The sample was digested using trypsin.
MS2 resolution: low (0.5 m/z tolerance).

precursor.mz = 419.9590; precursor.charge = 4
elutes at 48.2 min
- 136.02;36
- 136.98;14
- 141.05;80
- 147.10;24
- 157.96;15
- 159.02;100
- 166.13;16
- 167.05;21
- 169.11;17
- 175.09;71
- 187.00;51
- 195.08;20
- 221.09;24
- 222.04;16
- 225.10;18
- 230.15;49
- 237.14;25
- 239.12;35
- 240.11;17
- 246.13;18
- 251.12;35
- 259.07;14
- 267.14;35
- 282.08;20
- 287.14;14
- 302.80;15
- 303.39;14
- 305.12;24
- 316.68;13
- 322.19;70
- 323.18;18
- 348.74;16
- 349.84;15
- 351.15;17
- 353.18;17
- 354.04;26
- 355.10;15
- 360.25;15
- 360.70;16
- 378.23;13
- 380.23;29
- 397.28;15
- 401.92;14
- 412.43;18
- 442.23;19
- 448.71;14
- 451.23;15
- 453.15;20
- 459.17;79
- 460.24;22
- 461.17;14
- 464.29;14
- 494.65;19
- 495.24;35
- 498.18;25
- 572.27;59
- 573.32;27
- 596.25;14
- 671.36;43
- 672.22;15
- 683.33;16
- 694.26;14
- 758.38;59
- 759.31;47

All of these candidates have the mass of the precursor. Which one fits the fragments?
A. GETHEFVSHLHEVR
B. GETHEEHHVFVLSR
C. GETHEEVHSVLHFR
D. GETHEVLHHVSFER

GETHEEVHSVLHFR (C).

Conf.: almost certain
Fragment ions: y1 (175.09); y2 (322.19); y3 (459.17); y3 2+ (230.15); y4 (572.27); y5 (671.36); y6 (758.38); y7 2+ (448.71); b2 (187.00); y2-NH3 (305.12); y3-NH3 (442.23); a2 (159.02); y4 isotope (573.32); y5 isotope (672.22)